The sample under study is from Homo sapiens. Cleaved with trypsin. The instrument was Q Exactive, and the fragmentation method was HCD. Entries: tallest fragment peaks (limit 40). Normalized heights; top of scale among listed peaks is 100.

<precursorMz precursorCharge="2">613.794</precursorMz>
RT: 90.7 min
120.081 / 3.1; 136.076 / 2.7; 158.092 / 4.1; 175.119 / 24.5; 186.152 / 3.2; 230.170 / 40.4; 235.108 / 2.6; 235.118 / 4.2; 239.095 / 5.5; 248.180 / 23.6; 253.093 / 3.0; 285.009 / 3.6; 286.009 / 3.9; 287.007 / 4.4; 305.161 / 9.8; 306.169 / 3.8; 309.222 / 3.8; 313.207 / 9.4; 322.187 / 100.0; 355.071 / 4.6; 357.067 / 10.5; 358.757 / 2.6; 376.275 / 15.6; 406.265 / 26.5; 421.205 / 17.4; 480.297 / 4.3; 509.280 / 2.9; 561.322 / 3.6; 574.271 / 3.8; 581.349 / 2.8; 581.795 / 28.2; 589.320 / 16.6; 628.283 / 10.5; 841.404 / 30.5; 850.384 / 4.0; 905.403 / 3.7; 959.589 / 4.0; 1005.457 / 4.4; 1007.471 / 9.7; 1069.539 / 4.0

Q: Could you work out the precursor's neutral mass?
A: Neutral mass: 1225.573 Da; formula: (m/z − 1.00728) × 2.

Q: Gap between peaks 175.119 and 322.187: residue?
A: The spacing of 147.068 matches phenylalanine (F), whose residue mass is 147.068.

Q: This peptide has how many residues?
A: Residue count: 7.

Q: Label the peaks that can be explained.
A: 175.119 -> y(1); 322.187 -> y(2); 574.271 -> y(4); 850.384 -> y(6); 905.403 -> b(5); 158.092 -> y(1)-NH3; 305.161 -> y(2)-NH3; 589.320 -> b(3)-CH4SO; 841.404 -> b(5)-CH4SO; 581.795 -> prec-CH4SO^2+; 120.081 -> imm(F); 230.170 -> cleaved tag

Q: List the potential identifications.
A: (+229.16)-M(+15.99)FEHDFR (confidence 0.98)

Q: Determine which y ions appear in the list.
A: y1, y2, y4 and y6.

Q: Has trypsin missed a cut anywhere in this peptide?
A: Missed cleavages: none.

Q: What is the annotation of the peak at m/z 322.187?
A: The identity of the m/z 322.187 peak is y(2): the last 2 residues (FR), charge 1+.

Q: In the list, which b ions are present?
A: b5.